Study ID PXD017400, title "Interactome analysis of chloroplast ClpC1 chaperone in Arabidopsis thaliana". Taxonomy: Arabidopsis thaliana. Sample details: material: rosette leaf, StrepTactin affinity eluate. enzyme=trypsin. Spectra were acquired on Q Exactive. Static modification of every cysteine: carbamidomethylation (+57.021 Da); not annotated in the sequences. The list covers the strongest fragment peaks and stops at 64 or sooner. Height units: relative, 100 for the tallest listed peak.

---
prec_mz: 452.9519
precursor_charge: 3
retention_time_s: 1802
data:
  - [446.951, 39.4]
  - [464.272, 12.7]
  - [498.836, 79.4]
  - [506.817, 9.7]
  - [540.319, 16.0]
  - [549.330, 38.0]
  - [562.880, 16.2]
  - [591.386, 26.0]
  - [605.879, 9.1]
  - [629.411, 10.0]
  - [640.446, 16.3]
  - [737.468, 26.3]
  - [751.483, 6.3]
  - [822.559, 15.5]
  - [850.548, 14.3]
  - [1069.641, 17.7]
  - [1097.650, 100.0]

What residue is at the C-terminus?
K, that is, lysine.

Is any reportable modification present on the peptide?
Affirmative: formylation on the N-terminus.

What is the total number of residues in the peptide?
12 residues in total.

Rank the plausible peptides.
(fo)-FGKVTRPILGIK [85%]

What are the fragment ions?
1097.650,b10
498.836,y9(2+)
446.951,prec-18(3+)
549.330,b10(2+)
591.386,y11(2+)
640.446,y6
562.880,y10(2+)
540.319,b10-18(2+)
464.272,b8(2+)
605.879,b11(2+)

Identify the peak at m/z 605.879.
Peak m/z 605.879 -> b11(2+): the first 11 residues (FGKVTRPILGI), charge 2+.

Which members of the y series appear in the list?
y6, y9, y10 and y11.

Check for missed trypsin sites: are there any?
Cleavage did not occur after K3; the total is 1.